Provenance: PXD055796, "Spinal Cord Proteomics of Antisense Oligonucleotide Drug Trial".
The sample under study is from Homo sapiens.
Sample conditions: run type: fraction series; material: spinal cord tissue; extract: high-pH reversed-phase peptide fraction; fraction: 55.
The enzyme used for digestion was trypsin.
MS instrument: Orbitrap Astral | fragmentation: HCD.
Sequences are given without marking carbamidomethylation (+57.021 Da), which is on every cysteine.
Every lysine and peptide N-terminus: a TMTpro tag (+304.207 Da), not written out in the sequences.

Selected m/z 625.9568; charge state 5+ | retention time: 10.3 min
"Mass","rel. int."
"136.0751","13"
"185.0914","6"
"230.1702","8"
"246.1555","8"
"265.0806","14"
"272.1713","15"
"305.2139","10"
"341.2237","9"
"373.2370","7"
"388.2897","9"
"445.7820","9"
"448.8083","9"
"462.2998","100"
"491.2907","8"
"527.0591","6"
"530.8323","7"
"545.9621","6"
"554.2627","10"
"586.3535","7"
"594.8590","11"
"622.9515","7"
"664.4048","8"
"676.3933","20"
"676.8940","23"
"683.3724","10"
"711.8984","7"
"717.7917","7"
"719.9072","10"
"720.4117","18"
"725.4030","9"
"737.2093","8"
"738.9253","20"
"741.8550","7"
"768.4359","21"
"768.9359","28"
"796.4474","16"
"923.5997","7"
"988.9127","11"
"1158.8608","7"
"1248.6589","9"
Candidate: WKPPMIDNPSYQGIWKPR, probability 0.99
PTMs: only the fixed ones; Molecular formula: C128[13C]21H228N30[15N]6O34S; Bonds covered: 10 of 17; Taxon: Homo sapiens; Precursor neutral mass: 3124.748 Da; Order not fixed by the main ion series: P3-D7, G13-I14, W15-K16, P17-R18
Annotated peaks: 136.08: imm. Y; 185.09: internal PS; 272.17: y2; 305.21: intact tag; 445.78: y4²⁺; 462.30: b2²⁺; 491.29: b1; 530.83: y6²⁺; 554.26: internal PPMID; 586.35: y7-NH3²⁺; 594.86: y7²⁺; 676.39: y8²⁺; 676.89: y8²⁺ isotope; 719.91: y9²⁺; 738.93: b7²⁺; 768.44: y10²⁺; 768.94: y10²⁺ isotope; 923.60: b2